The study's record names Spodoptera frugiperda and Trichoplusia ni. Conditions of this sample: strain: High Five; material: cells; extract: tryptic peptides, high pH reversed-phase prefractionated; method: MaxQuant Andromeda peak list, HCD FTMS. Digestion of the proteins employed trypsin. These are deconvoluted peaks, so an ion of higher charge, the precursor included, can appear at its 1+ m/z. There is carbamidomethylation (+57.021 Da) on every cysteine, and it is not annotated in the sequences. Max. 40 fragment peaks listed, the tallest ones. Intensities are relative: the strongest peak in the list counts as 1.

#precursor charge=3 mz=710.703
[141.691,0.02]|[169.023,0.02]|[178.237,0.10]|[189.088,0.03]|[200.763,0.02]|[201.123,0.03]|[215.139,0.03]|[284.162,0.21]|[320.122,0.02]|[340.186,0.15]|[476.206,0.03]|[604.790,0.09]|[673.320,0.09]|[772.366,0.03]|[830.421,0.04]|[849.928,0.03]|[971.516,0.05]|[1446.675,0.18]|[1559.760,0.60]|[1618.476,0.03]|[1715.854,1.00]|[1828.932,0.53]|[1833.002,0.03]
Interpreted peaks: 340.186 y6²⁺ | 604.790 y11²⁺ | 673.320 y12²⁺ +H | 1446.675 y13 +T | 1559.760 y14 +L | 1715.854 y16 +GV | 1828.932 y17 +L | 971.516 y18²⁺ +L | 189.088 b2 +ST | 849.928 y16-NH3²⁺ | 284.162 b3-H2O | 215.139 TL internal
Likeliest peptide: STLLGVLTHGELDN[+0.9840]GRGYAR (strong, 90%)
Calculated monoisotopic mass: 2129.0865 Da
Neutral mass: 2129.087 Da
Order not shown by the fragments: S1-T2, G5-V6, G10-N14, G15-R20